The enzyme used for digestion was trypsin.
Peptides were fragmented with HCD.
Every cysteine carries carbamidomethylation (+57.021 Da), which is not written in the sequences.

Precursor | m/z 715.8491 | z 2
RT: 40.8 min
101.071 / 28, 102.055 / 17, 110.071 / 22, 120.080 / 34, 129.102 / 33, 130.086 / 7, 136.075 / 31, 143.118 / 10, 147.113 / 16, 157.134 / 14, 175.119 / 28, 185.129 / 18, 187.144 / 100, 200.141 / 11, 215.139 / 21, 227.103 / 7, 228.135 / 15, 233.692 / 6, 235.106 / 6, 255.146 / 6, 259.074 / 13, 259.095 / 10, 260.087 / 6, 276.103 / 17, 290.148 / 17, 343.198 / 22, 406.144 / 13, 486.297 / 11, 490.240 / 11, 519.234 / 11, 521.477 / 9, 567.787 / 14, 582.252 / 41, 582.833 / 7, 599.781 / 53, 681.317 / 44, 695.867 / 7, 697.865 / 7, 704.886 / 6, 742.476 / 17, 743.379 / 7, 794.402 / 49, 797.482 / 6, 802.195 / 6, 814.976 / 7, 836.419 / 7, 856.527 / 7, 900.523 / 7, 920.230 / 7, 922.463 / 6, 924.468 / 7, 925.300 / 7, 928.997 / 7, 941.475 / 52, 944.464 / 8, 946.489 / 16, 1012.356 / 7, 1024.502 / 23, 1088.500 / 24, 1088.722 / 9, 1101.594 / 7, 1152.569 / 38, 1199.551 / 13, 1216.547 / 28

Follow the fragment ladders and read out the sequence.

With a charge of 2+, the precursor at m/z 715.8491 amounts to 1429.684 Da as a neutral molecule.

y ladder (C-terminus first), start = water + proton (19.018):
y1 175.119: +156.101 = R
y2 290.148: +115.029 = D
y4 582.252: +292.104 = a mass that would fit E + Y
y5 681.317: +99.065 = V
y6 794.402: +113.085 = L/I
y7 941.475: +147.073 = F
y8 1088.500: +147.025 = M(+15.99)
y9 1216.547: +128.047 = Q
Difference between MH+ and the last y ion: 214.14 = a mass that would fit L/I + T

b series, read from the N-terminus, beginning at a proton (1.007):
b2 215.139: +214.132 = a mass that would fit L/I + T
b3 343.198: +128.059 = Q
b4 490.240: +147.042 = M(+15.99)

Reading, N- to C-terminus: [gap 214.132]QM(ox)FLV[gap 292.104]DR (unresolved stretches are given as masses). I and L are not distinguished.

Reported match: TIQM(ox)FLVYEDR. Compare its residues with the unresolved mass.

The gap of 214.132 is TI, calculated 214.132.
The gap of 292.104 is YE, calculated 292.106.
Peptide mass: 1429.691 Da (calculated).

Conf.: secure, 99%
Identified fragments:
101.071 → imm(Q)
102.055 → imm(E)
120.080 → imm(F)
136.075 → imm(Y)
175.119 → y(1)
187.144 → a(2)
215.139 → b(2)
276.103 → QM(ox) internal
290.148 → y(2)
343.198 → b(3)
490.240 → b(4)
582.252 → y(4)
599.781 → y(9)-H2O 2+
681.317 → y(5)
794.402 → y(6)
941.475 → y(7)
1024.502 → y(8)-CH4SO
1088.500 → y(8)
1152.569 → y(9)-CH4SO
1199.551 → y(9)-NH3
1216.547 → y(9)